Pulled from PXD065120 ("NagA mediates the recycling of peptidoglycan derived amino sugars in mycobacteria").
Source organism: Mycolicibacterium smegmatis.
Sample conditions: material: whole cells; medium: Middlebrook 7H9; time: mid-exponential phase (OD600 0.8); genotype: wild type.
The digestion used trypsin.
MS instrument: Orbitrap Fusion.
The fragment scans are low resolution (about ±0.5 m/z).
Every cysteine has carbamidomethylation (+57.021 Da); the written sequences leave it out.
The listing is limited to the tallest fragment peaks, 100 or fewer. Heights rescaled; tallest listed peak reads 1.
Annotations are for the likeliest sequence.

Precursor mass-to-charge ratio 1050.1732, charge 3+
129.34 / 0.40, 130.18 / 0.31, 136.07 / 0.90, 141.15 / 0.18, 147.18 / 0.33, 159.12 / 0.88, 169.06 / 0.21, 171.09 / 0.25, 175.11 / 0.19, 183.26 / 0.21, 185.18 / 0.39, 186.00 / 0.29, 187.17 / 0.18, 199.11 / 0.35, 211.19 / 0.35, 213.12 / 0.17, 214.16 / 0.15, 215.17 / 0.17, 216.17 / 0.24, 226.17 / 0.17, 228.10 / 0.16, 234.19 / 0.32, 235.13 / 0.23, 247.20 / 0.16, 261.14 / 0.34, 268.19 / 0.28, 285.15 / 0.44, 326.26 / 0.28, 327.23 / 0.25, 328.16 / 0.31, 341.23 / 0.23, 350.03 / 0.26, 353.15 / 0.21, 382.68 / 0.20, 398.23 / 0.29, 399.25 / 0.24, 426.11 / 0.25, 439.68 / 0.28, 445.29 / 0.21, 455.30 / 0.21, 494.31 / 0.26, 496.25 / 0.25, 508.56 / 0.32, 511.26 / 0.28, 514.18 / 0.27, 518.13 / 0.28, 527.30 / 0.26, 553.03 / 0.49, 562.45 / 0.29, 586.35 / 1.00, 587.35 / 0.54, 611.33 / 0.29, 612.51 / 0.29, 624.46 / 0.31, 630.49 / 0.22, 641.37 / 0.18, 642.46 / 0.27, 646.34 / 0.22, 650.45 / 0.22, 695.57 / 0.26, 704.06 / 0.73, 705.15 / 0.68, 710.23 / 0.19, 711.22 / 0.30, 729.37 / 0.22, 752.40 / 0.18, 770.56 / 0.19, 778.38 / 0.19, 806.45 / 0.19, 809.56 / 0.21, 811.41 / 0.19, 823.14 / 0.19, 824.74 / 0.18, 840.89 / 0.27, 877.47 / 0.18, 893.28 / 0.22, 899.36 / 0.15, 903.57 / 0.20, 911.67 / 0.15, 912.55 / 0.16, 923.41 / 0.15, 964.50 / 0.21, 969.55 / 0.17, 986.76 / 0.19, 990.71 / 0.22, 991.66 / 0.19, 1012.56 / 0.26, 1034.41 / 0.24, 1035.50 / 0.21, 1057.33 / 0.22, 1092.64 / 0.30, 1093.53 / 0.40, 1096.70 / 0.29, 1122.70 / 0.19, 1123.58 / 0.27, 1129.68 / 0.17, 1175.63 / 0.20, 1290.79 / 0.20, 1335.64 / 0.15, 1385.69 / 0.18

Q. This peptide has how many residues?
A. Number of residues: 28.

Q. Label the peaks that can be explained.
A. [(136.07, "Imm-Y"), (159.12, "Imm-W"), (285.15, "b2"), (147.18, "y1"), (234.19, "y2"), (624.46, "b5"), (1092.64, "y9"), (398.23, "b3"), (1096.70, "b10"), (695.57, "b6"), (494.31, "y4"), (216.17, "y2-H2O"), (809.56, "y6"), (877.47, "y15++")]

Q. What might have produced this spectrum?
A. FHLLLAGASWVAEYGNPDDPADWEFISK
P(correct): 99%
Competing matches: -

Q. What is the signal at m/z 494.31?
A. mz=494.31; ion=y4; description=the last 4 residues (FISK), charge 1+

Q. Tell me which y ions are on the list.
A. y1, y2, y4, y6, y9 and y15.